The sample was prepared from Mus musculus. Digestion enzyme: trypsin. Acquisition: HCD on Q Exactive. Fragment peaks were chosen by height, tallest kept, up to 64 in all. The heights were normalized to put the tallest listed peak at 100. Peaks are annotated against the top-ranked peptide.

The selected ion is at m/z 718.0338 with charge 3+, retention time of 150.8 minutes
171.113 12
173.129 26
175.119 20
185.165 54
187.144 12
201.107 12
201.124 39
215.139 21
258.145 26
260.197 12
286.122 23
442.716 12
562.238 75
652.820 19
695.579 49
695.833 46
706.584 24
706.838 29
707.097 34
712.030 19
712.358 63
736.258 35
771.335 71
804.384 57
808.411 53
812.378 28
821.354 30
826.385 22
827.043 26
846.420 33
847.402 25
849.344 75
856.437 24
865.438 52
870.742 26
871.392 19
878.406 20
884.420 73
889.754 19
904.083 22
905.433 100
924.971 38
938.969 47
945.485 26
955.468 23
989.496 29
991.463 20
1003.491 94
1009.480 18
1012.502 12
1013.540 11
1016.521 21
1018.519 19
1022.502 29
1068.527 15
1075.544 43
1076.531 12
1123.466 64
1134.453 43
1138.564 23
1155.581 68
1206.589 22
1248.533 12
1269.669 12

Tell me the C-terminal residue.
That is lysine (K).

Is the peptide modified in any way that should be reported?
Nope.

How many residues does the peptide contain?
Residues: 17.

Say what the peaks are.
- y7, 955.468
- y9 +SL, 1155.581
- b6, 771.335
- b7 +I, 884.420
- b7++, 442.716
- b13++, 808.411
- b14++ +N, 865.438
- b15++ +F, 938.969
- b16++ +E, 1003.491
- y2-H2O, 258.145
- y9-NH3, 1138.564
- b14-H2O++, 856.437
- precursor-H2O+++, 712.030
- precursor-NH3+++, 712.358

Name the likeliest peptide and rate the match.
NNREEQIISLFRDNFEK
Confidence: 99%